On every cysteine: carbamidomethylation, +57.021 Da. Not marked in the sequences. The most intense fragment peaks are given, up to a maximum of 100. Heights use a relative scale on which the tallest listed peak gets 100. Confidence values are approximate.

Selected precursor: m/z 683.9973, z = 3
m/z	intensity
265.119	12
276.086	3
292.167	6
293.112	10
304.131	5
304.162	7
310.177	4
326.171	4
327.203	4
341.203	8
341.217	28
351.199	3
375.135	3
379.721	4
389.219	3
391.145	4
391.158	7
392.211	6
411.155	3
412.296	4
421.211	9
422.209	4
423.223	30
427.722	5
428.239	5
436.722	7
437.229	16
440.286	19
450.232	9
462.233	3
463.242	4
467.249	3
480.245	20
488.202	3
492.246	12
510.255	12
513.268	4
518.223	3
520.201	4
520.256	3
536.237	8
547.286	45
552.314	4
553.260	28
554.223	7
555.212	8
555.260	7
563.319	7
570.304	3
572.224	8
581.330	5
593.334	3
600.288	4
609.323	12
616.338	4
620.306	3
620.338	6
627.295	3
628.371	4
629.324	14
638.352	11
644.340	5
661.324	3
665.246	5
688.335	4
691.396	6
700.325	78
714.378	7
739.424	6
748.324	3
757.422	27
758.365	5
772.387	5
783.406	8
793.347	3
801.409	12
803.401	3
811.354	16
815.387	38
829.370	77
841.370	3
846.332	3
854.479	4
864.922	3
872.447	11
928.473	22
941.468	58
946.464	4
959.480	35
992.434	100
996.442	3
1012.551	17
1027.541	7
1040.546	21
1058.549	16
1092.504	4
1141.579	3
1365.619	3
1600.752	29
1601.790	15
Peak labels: y2 = 310.18; y4 = 553.26; y5 = 700.33; y6 = 829.37; y7 = 992.43; y13 = 1600.75; y14²⁺ = 864.92; y15²⁺ = 946.46; b4 = 450.23; b5 = 547.29; b6 = 644.34; b7 = 757.42; b8 = 872.45; b8²⁺ = 436.72; b9 = 959.48; b9²⁺ = 480.25; b10 = 1058.55; y2-H2O = 292.17; y3-NH3 = 421.21; y4-NH3 = 536.24; y6-H2O = 811.35; y7-NH3²⁺ = 488.20; b3-H2O = 304.13; b8-H2O²⁺ = 427.72; b9-H2O = 941.47; b10-H2O = 1040.55; internal-TY = 265.12; internal-YE = 293.11; internal-PID = 326.17; internal-YKP = 389.22; internal-FDQ = 391.16; internal-PPID = 423.22; internal-PPIDS = 510.26; internal-EFDQ = 520.20; internal-FDQY = 554.22; internal-PPIDSV = 609.32
Proposed peptide: GTYKPPIDSVYEFDQYK (99%)
Modifications: none
Elemental formula: C96H136N20O30
Calculated mass: 2048.9731 Da
Precursor error: -1.5 ppm
Share of listed intensity explained: 63%
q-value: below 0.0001
Measured neutral mass: 2048.970 Da

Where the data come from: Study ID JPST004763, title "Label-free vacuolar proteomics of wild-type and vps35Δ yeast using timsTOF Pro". Derived from Saccharomyces cerevisiae. Recorded for this sample: strain: BY4741; material: isolated vacuoles; genotype: vps35 deletion; time: stationary phase. Proteolysis was carried out with trypsin. Acquisition instrument: timsTOF Pro.